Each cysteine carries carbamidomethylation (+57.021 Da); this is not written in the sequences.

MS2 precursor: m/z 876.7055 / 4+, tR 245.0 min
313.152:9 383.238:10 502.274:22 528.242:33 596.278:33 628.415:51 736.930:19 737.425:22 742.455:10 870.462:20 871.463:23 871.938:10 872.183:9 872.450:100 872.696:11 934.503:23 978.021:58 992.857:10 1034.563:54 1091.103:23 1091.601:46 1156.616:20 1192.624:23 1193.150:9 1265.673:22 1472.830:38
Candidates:
* PNTQSPYNAFAMLLSSNGHPVTPAELHGLLIGR at M+1	90%
Mods: none
Elemental formula: C156H244N44O46S
Calculated mass: 3501.7827 Da
Explained intensity: 60%
Bonds covered: 11 of 32
Precursor neutral mass: 3502.793 Da (M+1 peak)
Order not shown by the fragments: P1-T3, Q4-S5, P6-A9, F10-A11, S16-H19, P20-L26, G28-R33
Interpreted peaks: 313.152 (b3), 383.238 (y7²⁺), 528.242 (b5), 628.415 (y6), 736.930 (y14²⁺), 871.938 (precursor-H2O⁴⁺), 872.183 (precursor-NH3⁴⁺), 934.503 (y18²⁺), 978.021 (y19²⁺), 1034.563 (y20²⁺), 1091.103 (y21²⁺), 1091.601 (y21²⁺ isotope), 1156.616 (y22²⁺), 1265.673 (y24²⁺), 1472.830 (y14)

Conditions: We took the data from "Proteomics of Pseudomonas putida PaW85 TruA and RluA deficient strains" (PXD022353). In terms of species, the sample is from Pseudomonas putida KT2440. The sample: strain: PaW85 (KT2440 isogenic); material: whole cells; genotype: truA deletion; medium: M9 glucose + casamino acids; time: mid-log phase. enzyme=trypsin. Instrument | LTQ Orbitrap XL.